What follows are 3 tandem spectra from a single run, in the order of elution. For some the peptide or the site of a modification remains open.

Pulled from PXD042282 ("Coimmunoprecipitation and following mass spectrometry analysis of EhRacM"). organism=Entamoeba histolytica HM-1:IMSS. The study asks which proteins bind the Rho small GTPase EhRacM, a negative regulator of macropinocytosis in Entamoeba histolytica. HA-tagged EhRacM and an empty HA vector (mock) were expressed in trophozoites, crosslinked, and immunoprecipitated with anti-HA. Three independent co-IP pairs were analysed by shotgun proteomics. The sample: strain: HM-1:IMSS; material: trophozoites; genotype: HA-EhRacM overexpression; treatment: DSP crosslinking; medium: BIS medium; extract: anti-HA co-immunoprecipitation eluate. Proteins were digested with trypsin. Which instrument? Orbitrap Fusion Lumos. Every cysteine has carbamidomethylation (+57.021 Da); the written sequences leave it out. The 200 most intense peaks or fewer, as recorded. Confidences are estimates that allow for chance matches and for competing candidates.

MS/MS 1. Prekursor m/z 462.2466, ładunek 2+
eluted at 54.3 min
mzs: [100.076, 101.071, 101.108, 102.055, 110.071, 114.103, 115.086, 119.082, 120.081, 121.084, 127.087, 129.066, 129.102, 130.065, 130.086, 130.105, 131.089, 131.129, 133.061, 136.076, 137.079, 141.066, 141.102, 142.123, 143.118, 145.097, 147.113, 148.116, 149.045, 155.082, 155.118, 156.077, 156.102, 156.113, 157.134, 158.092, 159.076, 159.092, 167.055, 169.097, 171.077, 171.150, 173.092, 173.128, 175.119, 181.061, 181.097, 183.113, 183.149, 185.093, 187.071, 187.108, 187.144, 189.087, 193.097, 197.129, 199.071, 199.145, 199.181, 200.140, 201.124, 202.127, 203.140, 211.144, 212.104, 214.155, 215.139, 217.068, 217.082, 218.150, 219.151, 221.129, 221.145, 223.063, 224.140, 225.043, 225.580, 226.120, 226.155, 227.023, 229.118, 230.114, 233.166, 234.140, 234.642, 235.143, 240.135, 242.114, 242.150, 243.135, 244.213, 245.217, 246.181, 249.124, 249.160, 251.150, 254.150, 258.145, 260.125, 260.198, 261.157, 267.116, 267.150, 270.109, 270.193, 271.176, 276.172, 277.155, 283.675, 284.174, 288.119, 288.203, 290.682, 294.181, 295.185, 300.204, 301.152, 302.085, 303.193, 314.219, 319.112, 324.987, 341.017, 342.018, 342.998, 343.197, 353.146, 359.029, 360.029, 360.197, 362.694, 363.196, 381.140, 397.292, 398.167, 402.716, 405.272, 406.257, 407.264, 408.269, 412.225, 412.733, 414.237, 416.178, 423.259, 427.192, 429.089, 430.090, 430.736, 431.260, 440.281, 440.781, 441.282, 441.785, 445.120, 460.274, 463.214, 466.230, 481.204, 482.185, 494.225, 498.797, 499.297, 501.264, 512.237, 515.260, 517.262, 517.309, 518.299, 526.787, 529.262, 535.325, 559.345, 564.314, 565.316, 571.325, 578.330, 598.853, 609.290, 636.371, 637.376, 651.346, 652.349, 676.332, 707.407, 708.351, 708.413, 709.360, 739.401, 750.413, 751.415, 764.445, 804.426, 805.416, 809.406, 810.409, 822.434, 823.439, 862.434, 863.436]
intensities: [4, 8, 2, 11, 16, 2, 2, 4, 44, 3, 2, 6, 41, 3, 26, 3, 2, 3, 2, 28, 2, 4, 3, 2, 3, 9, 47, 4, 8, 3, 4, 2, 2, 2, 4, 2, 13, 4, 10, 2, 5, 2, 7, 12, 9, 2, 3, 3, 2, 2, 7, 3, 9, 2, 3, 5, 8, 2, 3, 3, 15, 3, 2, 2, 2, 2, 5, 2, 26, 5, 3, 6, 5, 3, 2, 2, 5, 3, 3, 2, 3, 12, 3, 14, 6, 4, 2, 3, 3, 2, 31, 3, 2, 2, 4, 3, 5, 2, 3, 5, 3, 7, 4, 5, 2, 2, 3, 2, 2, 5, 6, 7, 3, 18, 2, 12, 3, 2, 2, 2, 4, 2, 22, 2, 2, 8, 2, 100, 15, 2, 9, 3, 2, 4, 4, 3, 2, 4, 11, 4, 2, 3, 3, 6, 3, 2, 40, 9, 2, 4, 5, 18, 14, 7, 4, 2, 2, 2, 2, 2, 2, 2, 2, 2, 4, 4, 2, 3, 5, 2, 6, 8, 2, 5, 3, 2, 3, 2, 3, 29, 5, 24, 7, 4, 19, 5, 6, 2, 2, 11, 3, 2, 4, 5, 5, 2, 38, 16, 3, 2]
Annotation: y(1) 147.113 | y(2) 294.181 | y(3) 407.264 | y(4) 535.325 | y(5) 636.371 | y(6) 707.407 | y(7) 822.434 | b(2) 217.082 | b(3) 288.119 | y(1)-H2O 129.102 | y(1)-NH3 130.086 | y(2)-H2O 276.172 | y(2)-NH3 277.155 | y(4)-H2O 517.309 | y(4)-NH3 518.299 | y(7)-H2O 804.426 | y(7)-NH3 805.416 | y(7)-H2O 2+ 402.716 | b(2)-H2O 199.071 | b(3)-H2O 270.109 | a(2) 189.087 | a(3) 260.125 | int ATQ 301.152 | int TQL 343.197 | int ATQL 414.237 | int N[+0.9840]ATQ 416.178 | immonium Q 101.071 | immonium K 101.108 | immonium F 120.081 | immonium F 13C 121.084 | y(1)-H2O 13C 130.105 | y(1)-NH3 13C 131.089 | y(1) 13C 148.116 | y(2) 13C 295.185 | y(3) 13C 408.269 | y(5) 13C 637.376 | y(6) 13C 708.413 | y(7) 13C 823.439
Best match: TN[+0.9840]ATQLFK
Assignment confidence: 99%
Precursor mass error: +2.9 ppm
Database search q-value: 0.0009
Order not fixed by the main ion series: none

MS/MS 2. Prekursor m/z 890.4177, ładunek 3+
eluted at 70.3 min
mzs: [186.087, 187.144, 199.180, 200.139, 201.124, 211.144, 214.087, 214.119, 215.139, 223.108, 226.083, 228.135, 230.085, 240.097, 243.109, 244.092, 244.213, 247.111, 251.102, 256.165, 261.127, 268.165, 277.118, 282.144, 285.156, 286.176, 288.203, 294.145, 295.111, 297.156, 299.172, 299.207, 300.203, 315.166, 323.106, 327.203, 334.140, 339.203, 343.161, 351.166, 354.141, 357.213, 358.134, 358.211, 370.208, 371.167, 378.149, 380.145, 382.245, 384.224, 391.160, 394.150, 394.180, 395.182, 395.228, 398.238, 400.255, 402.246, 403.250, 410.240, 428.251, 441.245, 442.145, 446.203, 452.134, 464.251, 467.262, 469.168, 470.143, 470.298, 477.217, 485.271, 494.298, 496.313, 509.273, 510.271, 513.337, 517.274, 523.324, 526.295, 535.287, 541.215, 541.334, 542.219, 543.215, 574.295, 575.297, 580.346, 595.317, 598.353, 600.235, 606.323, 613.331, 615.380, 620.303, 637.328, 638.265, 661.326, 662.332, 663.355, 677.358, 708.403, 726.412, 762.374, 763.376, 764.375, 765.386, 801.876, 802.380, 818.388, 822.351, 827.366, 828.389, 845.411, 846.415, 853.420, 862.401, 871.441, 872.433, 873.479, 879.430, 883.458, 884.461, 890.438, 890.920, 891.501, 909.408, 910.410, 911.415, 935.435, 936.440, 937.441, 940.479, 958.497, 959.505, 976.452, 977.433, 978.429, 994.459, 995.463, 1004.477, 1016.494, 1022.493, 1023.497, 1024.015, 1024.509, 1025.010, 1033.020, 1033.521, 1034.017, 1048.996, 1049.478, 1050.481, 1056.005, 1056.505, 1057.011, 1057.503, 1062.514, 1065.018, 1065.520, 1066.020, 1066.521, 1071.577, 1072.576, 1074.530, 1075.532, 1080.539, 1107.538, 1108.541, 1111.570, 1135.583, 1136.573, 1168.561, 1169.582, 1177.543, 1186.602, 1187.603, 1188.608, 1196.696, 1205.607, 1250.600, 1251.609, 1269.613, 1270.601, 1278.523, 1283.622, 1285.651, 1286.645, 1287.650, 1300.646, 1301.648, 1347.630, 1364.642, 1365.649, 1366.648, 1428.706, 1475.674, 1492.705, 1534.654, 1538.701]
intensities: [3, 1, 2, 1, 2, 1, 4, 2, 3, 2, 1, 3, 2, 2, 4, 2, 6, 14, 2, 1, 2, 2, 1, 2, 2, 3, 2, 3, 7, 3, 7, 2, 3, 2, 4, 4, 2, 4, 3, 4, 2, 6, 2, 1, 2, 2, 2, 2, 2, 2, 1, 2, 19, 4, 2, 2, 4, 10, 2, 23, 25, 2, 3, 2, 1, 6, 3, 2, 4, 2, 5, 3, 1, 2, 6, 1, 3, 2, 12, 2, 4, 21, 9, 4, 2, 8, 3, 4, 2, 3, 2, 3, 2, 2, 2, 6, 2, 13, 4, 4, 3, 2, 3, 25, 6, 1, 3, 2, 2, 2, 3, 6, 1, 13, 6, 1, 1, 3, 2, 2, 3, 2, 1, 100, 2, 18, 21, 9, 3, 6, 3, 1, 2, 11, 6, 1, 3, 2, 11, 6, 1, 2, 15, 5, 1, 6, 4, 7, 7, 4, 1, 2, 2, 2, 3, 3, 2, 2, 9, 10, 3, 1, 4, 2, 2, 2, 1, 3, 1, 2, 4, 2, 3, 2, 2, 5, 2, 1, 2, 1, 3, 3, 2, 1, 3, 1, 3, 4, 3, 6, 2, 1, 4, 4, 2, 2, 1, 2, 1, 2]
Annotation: y(2) 288.203 | y(3) 402.246 | y(4) 517.274 | y(5) 574.295 | y(6) 661.326 | y(7) 762.374 | y(8) 909.408 | y(9) 1022.493 | y(10) 1135.583 | y(11) 1250.600 | y(12) 1364.642 | y(13) 1492.705 | y(18) 2+ 1016.494 | y(19) 2+ 1065.018 | b(4) 541.215 | b(5) 638.265 | b(7) 822.351 | b(8) 935.435 | b(9) 1049.478 | b(10) 1177.543 | b(13) 1534.654 | y(8)-CH4SO 845.411 | y(8)-H2O 2+ 446.203 | y(9)-CH4SO 958.497 | y(9)-H2O 1004.477 | y(10)-CH4SO 1071.577 | y(11)-CH4SO 1186.602 | y(12)-CH4SO 1300.646 | y(12)-NH3 1347.630 | y(13)-CH4SO 1428.706 | y(13)-NH3 1475.674 | y(14)-H2O 2+ 801.876 | y(14)-NH3 2+ 802.380 | y(19)-CH4SO 2+ 1033.020 | y(19)-H2O 2+ 1056.005 | y(19)-NH3 2+ 1056.505 | int PPS 282.144 | int SLN-H2O 297.156 | int SLN 315.166 | int NDL 343.161 | int QND 358.134 | int NQQ 371.167 | int PPSL 395.228 | int MFM[+31.9898] 442.145 | int PPSLN 509.273 | int PPSLNQ 637.328 | y(3) 13C 403.250 | b(4) 13C 542.219 | y(5) 13C 575.297 | y(6) 13C 662.332 | y(7) 13C 763.376 | y(7) 13C2 764.375 | y(8)-CH4SO 13C 846.415 | y(8) 13C 910.410 | y(8) 13C2 911.415 | b(8) 13C 936.440 | b(8) 13C2 937.441 | y(9)-CH4SO 13C 959.505 | y(9) 13C 1023.497 | y(9) 13C2 1024.509 | y(19)-CH4SO 2+ 13C 1033.521 | y(19)-CH4SO 2+ 13C2 1034.017 | b(9) 13C 1050.481 | y(19)-NH3 2+ 13C 1057.011 | y(19) 2+ 13C 1065.520 | y(19) 2+ 13C2 1066.020 | y(19) 2+ 13C3 1066.521 | y(10)-CH4SO 13C 1072.576 | y(11)-CH4SO 13C 1187.603 | y(11)-CH4SO 13C2 1188.608 | y(11) 13C 1251.609 | y(12)-CH4SO 13C 1301.648 | y(12) 13C 1365.649 | y(12) 13C2 1366.648
Best match: VMFM[+31.9898]PPSLNQQNDLLM[+15.9949]TSGDNLR
Assignment confidence: 60%
Alternative assignments: VM[+31.9898]FMPPSLNQQNDLLM[+15.9949]TSGDNLR, probability 30%

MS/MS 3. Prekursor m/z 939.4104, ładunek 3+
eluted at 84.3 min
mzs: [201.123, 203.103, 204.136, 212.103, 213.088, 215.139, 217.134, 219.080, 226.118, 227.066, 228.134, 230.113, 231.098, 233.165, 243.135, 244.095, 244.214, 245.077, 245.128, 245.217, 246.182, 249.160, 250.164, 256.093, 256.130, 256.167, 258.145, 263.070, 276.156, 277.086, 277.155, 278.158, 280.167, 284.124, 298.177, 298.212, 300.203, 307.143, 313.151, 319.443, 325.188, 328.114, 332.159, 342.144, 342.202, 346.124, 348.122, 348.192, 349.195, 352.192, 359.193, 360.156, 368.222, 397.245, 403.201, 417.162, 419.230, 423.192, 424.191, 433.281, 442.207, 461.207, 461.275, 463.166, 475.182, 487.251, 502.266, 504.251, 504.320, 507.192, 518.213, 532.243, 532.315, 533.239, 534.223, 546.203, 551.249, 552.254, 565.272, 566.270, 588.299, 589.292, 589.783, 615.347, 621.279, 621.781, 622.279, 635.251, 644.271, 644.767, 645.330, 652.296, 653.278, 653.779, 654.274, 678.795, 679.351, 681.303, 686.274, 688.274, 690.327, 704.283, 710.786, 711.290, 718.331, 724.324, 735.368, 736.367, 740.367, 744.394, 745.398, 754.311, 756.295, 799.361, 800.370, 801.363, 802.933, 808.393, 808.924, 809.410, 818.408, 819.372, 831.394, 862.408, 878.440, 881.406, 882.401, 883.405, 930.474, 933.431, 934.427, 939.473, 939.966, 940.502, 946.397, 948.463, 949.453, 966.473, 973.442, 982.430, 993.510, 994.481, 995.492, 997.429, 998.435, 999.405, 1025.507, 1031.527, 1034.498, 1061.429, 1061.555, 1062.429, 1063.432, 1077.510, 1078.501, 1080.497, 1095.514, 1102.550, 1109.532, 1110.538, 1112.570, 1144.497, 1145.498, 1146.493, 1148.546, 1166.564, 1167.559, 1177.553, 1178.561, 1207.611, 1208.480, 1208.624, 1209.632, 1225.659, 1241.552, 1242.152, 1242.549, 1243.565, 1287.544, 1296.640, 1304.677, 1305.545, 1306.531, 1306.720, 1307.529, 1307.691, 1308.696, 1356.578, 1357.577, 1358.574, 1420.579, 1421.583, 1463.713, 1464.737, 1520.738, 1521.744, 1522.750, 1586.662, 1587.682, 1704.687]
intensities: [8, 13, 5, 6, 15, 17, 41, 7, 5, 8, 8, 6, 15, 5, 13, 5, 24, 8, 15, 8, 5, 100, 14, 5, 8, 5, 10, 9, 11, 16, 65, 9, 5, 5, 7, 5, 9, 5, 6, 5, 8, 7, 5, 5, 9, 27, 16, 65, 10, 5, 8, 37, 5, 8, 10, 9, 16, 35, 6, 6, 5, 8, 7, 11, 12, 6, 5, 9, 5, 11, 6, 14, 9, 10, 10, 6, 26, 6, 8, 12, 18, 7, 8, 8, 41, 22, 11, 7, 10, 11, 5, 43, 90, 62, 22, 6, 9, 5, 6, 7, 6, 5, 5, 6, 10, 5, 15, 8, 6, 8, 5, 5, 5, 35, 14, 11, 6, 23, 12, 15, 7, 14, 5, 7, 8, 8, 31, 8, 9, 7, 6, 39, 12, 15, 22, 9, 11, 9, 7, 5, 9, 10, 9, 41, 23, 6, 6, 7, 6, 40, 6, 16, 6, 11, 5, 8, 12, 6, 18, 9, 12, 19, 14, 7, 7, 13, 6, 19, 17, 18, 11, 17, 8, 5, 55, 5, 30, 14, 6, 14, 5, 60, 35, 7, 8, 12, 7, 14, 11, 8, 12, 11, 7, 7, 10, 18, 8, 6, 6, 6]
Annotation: y(2) 276.156 | y(4) 2+ 284.124 | y(7) 946.397 | y(8) 1061.429 | y(9) 1208.480 | y(10) 1305.545 | y(10) 2+ 653.278 | y(11) 1420.579 | y(11) 2+ 710.786 | b(2) 277.155 | b(3) 348.192 | b(4) 461.275 | b(5) 532.315 | b(6) 679.351 | b(7) 808.393 | b(8) 994.481 | b(9) 1095.514 | b(10) 1166.564 | y(2)-H2O 258.145 | y(10)-H2O 1287.544 | y(10)-H2O 2+ 644.271 | y(10)-NH3 2+ 644.767 | y(14)-NH3 1704.687 | b(6)-CH4SO 615.347 | b(7)-CH4SO 744.394 | b(8)-CH4SO 930.474 | b(9)-CH4SO 1031.527 | b(9)-H2O 1077.510 | b(10)-H2O 1148.546 | a(2) 249.160 | a(4) 433.281 | a(5) 504.320 | a(8) 966.473 | int ALA 256.167 | int IAL 298.212 | int TED-H2O 328.114 | int TED 346.124 | int AM[+15.9949]E 348.122 | int DPF 360.156 | int ALAM[+15.9949] 403.201 | int ATED 417.162 | int LAM[+15.9949]E 461.207 | int M[+15.9949]EW 463.166 | int DPFD 475.182 | a(2) 13C 250.164 | b(2) 13C 278.158 | b(3) 13C 349.195 | y(10) 2+ 13C 653.779 | y(11) 2+ 13C 711.290 | b(7)-CH4SO 13C 745.398 | b(8) 13C 995.492 | y(8) 13C 1062.429 | y(8) 13C2 1063.432 | b(10) 13C 1167.559 | y(11) 13C 1421.583
Best match: YIALAM[+15.9949]EWTATEDPFDMFTQM[+31.9898]EK
Assignment confidence: 50%
Alternative assignments: YIALAM[+15.9949]EWTATEDPFDM[+31.9898]FTQMEK, probability 35%